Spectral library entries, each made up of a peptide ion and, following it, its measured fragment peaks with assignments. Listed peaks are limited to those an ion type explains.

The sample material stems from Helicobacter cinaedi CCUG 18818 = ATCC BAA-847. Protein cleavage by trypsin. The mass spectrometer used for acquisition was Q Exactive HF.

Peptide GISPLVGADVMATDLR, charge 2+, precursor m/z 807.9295
129.102 4 int VG-28
143.118 11 a2
157.097 4 int VG
171.113 7 b2
175.119 7 y1
183.149 25 int PL-28
185.092 7 int SP
211.144 27 int PL
240.135 3 b3-18
258.145 5 b3
270.181 4 int LVG
280.165 4 int ISP-18
288.203 42 y2
298.176 17 int ISP
310.212 7 int PLV
343.160 4 int VGAD
355.197 5 b4
367.235 3 int PLVG
397.245 4 int SPLV
440.288 3 a5
468.282 4 b5
487.252 3 y4-17
539.355 4 a6
553.297 4 int PLVGAD
567.351 4 b6
575.315 7 y5
679.360 6 y13(2+)
706.354 13 y6
805.423 21 y7
920.450 18 y8
991.486 14 y9
1048.509 100 y10
1147.578 44 y11
1260.661 10 y12
1357.714 11 y13
Posterior probability: 99%

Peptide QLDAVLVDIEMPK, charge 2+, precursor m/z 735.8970
129.102 15 y1-18
147.113 18 y1
187.071 13 int DA
214.155 60 a2
224.139 13 b2-18
225.123 25 b2-17
226.154 18 y2-18
242.150 19 b2
244.165 100 y2
286.139 15 int DAV
300.155 17 int LDA
328.187 16 int LVD
339.166 26 b3-18
340.150 64 b3-17
357.176 15 b3
358.160 16 int DIE
375.206 36 y3
399.223 15 int LDAV
410.203 26 b4-18
411.186 62 b4-17
428.213 14 b4
457.230 16 int VDIE
504.248 18 y4
509.272 20 b5-18
510.256 23 b5-17
617.332 25 y5
622.356 13 b6-18
732.359 32 y6
831.428 39 y7
836.448 20 b8-18
944.511 70 y8
1043.580 21 y9
1078.578 19 b10-18
1229.642 27 y11
Posterior probability: 99%

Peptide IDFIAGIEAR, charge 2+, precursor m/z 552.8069
120.081 67 Imm-F
158.093 3 y1-17
175.119 11 y1
201.124 13 a2
229.118 31 b2
233.165 24 int FI-28
235.107 4 int DF-28
246.156 21 y2
261.159 6 int FI
263.102 6 int DF
300.155 4 int GIE
358.177 4 b3-18
375.196 5 y3
376.186 25 b3
447.224 3 int DFIA
488.286 3 y4
545.305 44 y5
599.319 3 b6-18
616.341 100 y6
729.425 32 y7
876.493 29 y8
991.523 21 y9
Posterior probability: 99%

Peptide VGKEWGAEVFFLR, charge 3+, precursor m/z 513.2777
102.055 9 Imm-E
120.081 58 Imm-F
129.102 25 a2
175.119 31 y1
186.123 15 int GK
219.150 14 int VF-28
247.146 10 int VF
271.176 11 y2-17
288.203 18 y2
315.168 6 int GKE
435.271 52 y3
582.341 100 y4
657.337 8 b6
681.406 47 y5
728.370 15 b7
810.450 16 y6
839.404 7 b8-18
857.412 16 b8
881.496 7 y7
920.483 7 y8-18
938.504 17 y8
1124.580 7 y9
Posterior probability: 99%

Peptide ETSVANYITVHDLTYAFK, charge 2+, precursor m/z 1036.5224
120.081 25 Imm-F
129.102 34 y1-18
130.086 19 y1-17
136.075 32 Imm-Y
147.113 30 y1
213.087 24 b2-18
231.097 16 b2
294.181 53 y2
300.119 87 b3-18
318.128 26 b3
349.150 19 int ANY
365.217 31 y3
399.188 68 b4-18
470.223 29 b5-18
528.284 22 y4
585.252 21 b6-17
629.329 31 y5
742.412 28 y6
747.330 30 b7-18
748.321 22 b7-17
765.338 17 b7
857.438 38 y7
994.498 88 y8
1027.517 16 precursor-18(2+)
1093.570 43 y9
1194.614 100 y10
1307.697 59 y11
1470.757 23 y12
1584.812 32 y13
1655.851 28 y14
Posterior probability: 99%

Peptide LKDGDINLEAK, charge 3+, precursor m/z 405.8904
129.102 100 y1-18
130.086 25 y1-17
147.113 38 y1
200.139 12 y2-18
201.124 8 y2-17
218.149 32 y2
242.186 11 b2
329.181 22 y3-18
347.192 7 y3
460.280 17 y4
529.262 25 b5
557.294 18 y5-17
574.321 16 y5
Posterior probability: 99%